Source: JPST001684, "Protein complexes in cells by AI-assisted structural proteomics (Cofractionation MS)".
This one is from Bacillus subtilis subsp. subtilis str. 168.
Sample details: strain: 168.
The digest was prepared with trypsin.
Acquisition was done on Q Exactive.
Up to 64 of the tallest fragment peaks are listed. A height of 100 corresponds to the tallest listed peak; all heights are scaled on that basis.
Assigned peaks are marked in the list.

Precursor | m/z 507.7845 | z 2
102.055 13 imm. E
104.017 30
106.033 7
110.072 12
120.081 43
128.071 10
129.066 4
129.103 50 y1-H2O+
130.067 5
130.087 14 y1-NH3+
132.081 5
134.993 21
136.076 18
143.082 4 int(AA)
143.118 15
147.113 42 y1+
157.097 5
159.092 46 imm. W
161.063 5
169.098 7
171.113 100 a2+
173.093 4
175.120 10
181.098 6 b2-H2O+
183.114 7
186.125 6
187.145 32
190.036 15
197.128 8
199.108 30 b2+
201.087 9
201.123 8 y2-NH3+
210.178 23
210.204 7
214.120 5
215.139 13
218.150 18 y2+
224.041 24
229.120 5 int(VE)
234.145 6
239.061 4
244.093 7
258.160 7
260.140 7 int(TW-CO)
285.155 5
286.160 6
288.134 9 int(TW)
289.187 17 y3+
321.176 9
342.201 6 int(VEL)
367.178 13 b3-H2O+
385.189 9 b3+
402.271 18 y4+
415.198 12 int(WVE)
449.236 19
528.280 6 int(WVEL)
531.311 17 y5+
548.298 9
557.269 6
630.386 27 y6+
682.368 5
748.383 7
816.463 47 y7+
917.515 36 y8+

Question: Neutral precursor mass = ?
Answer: 1013.554 Da. Working: subtract the proton mass 1.00728 from the m/z, then multiply by 2.

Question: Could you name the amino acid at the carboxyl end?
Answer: Lysine [K].

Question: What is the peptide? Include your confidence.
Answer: PTWVELAAK
Est. probability: 0.99

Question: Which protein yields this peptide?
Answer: Deoxyribose-phosphate aldolase (deoC, P39121), residues 40 to 48.